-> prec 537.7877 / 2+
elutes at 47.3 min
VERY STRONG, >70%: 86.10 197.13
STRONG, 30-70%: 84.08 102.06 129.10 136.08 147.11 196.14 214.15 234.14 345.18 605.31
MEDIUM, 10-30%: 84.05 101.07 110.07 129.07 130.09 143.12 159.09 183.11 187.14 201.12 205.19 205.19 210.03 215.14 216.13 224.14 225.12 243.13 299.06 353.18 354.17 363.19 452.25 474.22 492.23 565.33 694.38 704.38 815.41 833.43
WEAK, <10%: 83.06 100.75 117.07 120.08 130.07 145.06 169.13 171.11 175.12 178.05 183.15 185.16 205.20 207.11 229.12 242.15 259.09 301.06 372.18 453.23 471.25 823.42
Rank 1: QIEVLEESK, high
PTMs: none
Elemental formula: C46H79N11O18
Monoisotopic mass: 1073.5605 Da
Intensity explained: 68%
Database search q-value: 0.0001
Labelled peaks: E-18 immonium (84.05), K-17 immonium (84.08), L/I immonium (86.10), a1 (101.07), E immonium (102.06), y1-18 (129.10), y1-17 (130.09), y1 (147.11), internal EV-28 (201.12), a2 (214.15), internal IE-28 (215.14), y2-18 (216.13), b2-18 (224.14), b2-17 (225.12), internal EV (229.12), y2 (234.14), b2 (242.15), internal IE (243.13), internal EE (259.09), y3-18 (345.18), b3-18 (353.18), b3-17 (354.17), y3 (363.19), internal LEE (372.18), b4-18 (452.25), b4-17 (453.23), internal EVLE (471.25), y4-18 (474.22), y4 (492.23), b5-18 (565.33), y5 (605.31), b6-18 (694.38), y6 (704.38), y7-18 (815.41), b7-18 (823.42), y7 (833.43)

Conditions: The digestion used trypsin. These spectra were measured on Q Exactive.